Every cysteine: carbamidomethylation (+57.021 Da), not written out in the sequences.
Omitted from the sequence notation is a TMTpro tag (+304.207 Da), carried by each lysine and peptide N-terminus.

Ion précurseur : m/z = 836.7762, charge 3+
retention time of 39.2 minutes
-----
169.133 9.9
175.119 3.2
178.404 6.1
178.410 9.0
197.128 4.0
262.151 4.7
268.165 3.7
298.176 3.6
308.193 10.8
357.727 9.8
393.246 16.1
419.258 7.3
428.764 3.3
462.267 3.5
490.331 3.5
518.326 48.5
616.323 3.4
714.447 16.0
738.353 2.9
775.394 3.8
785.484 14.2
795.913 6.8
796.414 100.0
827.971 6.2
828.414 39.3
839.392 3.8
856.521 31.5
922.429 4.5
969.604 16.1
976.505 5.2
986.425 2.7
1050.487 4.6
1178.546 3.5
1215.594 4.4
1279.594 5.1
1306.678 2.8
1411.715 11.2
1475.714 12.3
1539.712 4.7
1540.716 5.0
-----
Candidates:
1. NVPVAALPVTQQM[+15.9949]TEM[+15.9949]SISR: very high
Modified residues: oxidation on M13 and oxidation on M16
Molecular formula: C100[13C]7H183N27[15N]2O35S2
Theoretical neutral mass: 2507.3048 Da
Error: +0.8 ppm
Backbone bonds with an ion: 11 of 19
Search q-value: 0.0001
Protein's organism: Homo sapiens
Observed mass: 2507.307 Da
Peak identities: y1 175.119 | y2 262.151 | internal PVA 268.165 | internal PVT 298.176 | b1 419.258 | y4 462.267 | a2 490.331 | b2 518.326 | b4 714.447 | y7-CH4SO 775.394 | b5 785.484 | y7 839.392 | b6 856.521 | y8-CH4SO 922.429 | b7 969.604 | y8 986.425 | y9-CH4SO 1050.487 | y10-CH4SO 1178.546 | y11-CH4SO 1279.594 | y13-CH4SO 1475.714 | y13 1539.712 | y13 13C 1540.716

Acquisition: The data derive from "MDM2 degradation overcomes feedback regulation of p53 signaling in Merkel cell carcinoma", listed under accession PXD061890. The sample material stems from Homo sapiens. Cleaved with trypsin. Fragmentation was carried out by HCD, with Orbitrap Fusion Lumos as the instrument.